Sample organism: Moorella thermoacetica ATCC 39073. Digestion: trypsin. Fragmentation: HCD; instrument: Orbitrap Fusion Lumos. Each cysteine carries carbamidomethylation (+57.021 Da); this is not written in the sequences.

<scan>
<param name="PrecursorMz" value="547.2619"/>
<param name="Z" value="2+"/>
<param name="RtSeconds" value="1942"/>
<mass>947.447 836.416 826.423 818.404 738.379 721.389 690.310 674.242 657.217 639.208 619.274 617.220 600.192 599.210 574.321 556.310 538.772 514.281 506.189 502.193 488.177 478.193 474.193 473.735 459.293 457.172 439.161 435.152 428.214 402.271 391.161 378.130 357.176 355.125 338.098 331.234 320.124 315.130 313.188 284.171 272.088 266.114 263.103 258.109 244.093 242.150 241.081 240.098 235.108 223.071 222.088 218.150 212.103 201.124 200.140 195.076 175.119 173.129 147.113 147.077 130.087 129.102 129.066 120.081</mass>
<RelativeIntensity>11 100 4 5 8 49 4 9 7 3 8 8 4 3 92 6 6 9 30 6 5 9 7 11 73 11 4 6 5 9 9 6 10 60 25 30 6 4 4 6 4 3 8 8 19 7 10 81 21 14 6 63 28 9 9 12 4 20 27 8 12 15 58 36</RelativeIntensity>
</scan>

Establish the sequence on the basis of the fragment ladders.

In neutral form, the 2+ precursor at m/z 547.2619 has a mass of 1092.509 Da.

Starting from water plus a proton (19.018), the y series reads from the C-terminus:
y1 147.113: +128.095 = K
y2 218.150: +71.037 = A
y3 331.234: +113.084 = L/I
y4 402.271: +71.037 = A
y5 459.293: +57.022 = G
y6 574.321: +115.028 = D
y7 721.389: +147.068 = F
y8 836.416: +115.027 = D
MH+ exceeds the last y ion by 257.10, corresponding to tentatively A + W, or C(+57.02) + P, or E + Q, order unknown

Putting the steps together: {257.10}DFDGALAK. This is not a full sequence. Read L as L or I.

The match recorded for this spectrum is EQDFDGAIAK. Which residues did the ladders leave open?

257.10: EQ, 257.101 by calculation
Whole peptide: calculated 1092.509 Da, measured 1092.509.

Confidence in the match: 99%
Fragment ions: y8 836.416, y6 574.321, b2-H2O 240.098, y5 459.293, y2 218.150, b3-H2O 355.125, GA internal 129.066, y7 721.389, Imm-F 120.081, y3 331.234, QDFD internal 506.189, y1 147.113, DF-CO internal 235.108, QD internal 244.093, y1-H2O 129.102, y1-NH3 130.087, y9-NH3 947.447, y9-H2O++ 473.735, DGAI internal 357.176, b2-NH3 241.081, y4 402.271, QDF internal 391.161, y2-H2O 200.140, b6-H2O 674.242, y2-NH3 201.124, DF internal 263.103, b2 258.109, b5-H2O 617.220, GAI internal 242.150, b4-H2O 502.193, DFDG internal 435.152, FDG internal 320.124, DFD internal 378.130, y6-H2O 556.310, y8-H2O 818.404, GAIA internal 313.188